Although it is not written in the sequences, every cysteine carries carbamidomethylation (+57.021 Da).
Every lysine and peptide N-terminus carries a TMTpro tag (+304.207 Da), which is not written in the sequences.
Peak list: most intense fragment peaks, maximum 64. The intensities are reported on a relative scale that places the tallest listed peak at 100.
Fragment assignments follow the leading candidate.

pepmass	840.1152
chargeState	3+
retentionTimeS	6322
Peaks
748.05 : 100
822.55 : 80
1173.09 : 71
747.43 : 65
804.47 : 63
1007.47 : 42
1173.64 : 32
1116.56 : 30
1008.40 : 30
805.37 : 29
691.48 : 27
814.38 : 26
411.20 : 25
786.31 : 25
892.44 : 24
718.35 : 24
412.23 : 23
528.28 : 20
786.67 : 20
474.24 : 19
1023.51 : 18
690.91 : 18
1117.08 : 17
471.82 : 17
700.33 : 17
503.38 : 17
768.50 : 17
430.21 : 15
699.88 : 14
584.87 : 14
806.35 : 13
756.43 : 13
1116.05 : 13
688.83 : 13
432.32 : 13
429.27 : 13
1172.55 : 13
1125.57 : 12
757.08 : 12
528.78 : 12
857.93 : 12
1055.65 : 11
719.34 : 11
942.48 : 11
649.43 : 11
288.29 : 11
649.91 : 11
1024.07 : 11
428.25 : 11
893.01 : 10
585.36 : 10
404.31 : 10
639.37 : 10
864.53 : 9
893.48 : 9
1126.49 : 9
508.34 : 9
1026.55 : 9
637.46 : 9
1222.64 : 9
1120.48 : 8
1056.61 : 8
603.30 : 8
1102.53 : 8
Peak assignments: 288.29 y2+ +IR; 474.24 y3+ +W; 603.30 y4+ +E; 718.35 y5+ +D; 805.37 y6+ +S; 892.44 y7+ +S; 1007.47 y8+ +D; 1120.48 y9+ +I; 404.31 b1+ +V; 503.38 b2+ +V; 942.48 b6+; 1055.65 b7+ +I; 649.43 b9++ +LE; 699.88 b10++ +T; 756.43 b11++ +I; 1023.51 b16++; 1116.56 b17++ +W; 1173.09 b18++ +I; 585.36 y4-H2O+; 690.91 b10-H2O++; 747.43 b11-H2O++; 719.34 y5+ isotope; 806.35 y6+ isotope; 1008.40 y8+ isotope; 1056.61 b7+ isotope
Shortlist:
1) VVPNEVILETIDSSDEWIR (99%)
Error: -2.0 ppm
Share of listed intensity explained: 41%
Bonds covered: 14 of 18
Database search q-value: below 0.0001
From protein: Beta-ketoacyl-[acyl-carrier-protein] synthase III (fabH, A0A291Q7T2)
Species: Streptomyces formicae
Residues the ladder does not order: P3-V6, L8-E9

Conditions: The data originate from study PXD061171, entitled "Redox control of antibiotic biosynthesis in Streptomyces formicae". Species: Streptomyces formicae. Sample details: material: whole-cell biomass; medium: SFM agar; time: 5 days growth. The enzyme used for digestion was trypsin. Fragmentation by CID; spectra measured on Orbitrap Eclipse. Fragment m/z values are accurate only to about 0.5.